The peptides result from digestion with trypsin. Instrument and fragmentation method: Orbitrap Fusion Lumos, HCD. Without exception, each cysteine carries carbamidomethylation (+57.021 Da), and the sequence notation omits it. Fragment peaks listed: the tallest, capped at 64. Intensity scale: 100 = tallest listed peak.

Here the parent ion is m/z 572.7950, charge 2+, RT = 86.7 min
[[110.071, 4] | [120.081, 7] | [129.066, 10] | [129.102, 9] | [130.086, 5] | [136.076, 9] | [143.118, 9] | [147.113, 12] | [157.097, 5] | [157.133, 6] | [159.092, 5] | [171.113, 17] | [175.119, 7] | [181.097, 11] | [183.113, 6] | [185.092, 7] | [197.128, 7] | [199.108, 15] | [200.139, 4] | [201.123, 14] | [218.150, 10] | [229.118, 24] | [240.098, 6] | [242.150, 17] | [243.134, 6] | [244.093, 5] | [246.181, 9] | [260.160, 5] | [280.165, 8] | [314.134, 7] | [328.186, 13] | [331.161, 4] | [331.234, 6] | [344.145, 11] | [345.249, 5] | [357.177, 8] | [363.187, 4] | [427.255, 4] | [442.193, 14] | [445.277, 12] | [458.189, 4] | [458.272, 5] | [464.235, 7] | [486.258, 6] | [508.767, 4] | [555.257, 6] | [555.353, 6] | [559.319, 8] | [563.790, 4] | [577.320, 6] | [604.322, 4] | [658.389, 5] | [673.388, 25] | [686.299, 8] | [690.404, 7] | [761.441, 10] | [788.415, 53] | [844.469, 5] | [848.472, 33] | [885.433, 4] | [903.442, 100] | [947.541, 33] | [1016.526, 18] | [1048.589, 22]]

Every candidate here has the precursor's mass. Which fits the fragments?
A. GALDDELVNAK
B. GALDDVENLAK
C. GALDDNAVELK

Answer: B
Matching the b and y ions to the spectrum gives 10 for A, 12 for B and 9 for C.

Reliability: 0.99
Matched peaks: b2 (129.066), y1-H2O (129.102), y1-NH3 (130.086), y1 (147.113), y2-H2O (200.139), y2-NH3 (201.123), y2 (218.150), LD internal (229.118), b3 (242.150), EN internal (244.093), y3 (331.234), LDD internal (344.145), b4 (357.177), y4 (445.277), DVEN internal (458.189), y9++ (508.767), precursor-H2O++ (563.790), y6 (673.388), y7 (788.415), y8-H2O (885.433), y8 (903.442), y9 (1016.526)